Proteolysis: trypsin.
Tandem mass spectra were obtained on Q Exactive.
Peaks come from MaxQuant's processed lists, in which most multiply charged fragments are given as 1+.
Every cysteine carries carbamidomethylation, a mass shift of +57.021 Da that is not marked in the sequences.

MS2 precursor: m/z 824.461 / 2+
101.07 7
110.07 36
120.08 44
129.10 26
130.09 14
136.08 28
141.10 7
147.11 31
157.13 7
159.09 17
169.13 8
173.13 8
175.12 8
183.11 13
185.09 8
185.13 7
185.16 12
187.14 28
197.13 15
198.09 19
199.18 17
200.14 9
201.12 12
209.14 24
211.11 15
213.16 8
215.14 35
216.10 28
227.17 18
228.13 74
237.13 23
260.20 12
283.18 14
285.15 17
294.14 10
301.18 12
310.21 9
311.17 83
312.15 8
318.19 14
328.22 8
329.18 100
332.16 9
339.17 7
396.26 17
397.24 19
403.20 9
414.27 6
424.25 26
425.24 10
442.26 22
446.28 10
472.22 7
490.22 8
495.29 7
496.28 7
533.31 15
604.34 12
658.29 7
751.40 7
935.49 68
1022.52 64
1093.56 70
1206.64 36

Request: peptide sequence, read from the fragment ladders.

The neutral mass of the precursor (m/z 824.461, 2+) is 1646.907 Da.

y ions: C-terminus first, starting mass water plus a proton (19.018):
y1 147.11: +128.09 = K
y2 260.20: +113.09 = L/I
y3 446.28: +186.08 = W
y4 533.31: +87.03 = S
y5 604.34: +71.03 = A
y6 751.40: +147.06 = F
y8 935.49: +184.09 = tentatively P + S, order unknown
y9 1022.52: +87.03 = S
y10 1093.56: +71.04 = A
y11 1206.64: +113.08 = L/I
Taking the last y ion from MH+ leaves 441.27 = a stretch of undetermined residues

b ladder from the N-terminus, baseline proton = 1.007:
b2 228.13: +227.12 = tentatively A + R, or L/I + N, or Q + V, order unknown
b3 329.18: +101.05 = T
b4 442.26: +113.08 = L/I

The steps fix [227.12 Da]TLLAS[184.09 Da]FASWLK, where a mass stands for residues that they leave open. L stands for leucine or isoleucine, which have the same mass.

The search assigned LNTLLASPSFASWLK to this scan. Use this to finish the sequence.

227.12 = LN (calculated 227.127)
184.09 = PS (calculated 184.085)
Whole peptide: calculated 1646.903 Da, measured 1646.907.

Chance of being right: 99%
Explained peaks: 120.08 immonium F, 129.10 y1-H2O, 130.09 y1-NH3, 147.11 y1, 157.13 int LA-CO, 159.09 immonium W, 185.09 int SP, 185.13 int LA, 187.14 int TL-CO, 197.13 int TL-H2O, 198.09 int NT-H2O, 199.18 int LL-CO, 200.14 a2, 211.11 b2-NH3, 215.14 int TL, 216.10 int NT, 227.17 int LL, 228.13 b2, 260.20 y2, 301.18 a3, 310.21 int TLL-H2O, 311.17 b3-H2O, 312.15 b3-NH3, 328.22 int TLL, 329.18 b3, 332.16 int PSF, 403.20 int PSFA, 414.27 a4, 424.25 b4-H2O, 425.24 b4-NH3, 442.26 b4, 446.28 y3, 490.22 int PSFAS, 533.31 y4, 604.34 y5, 751.40 y6, 935.49 y8, 1022.52 y9, 1093.56 y10, 1206.64 y11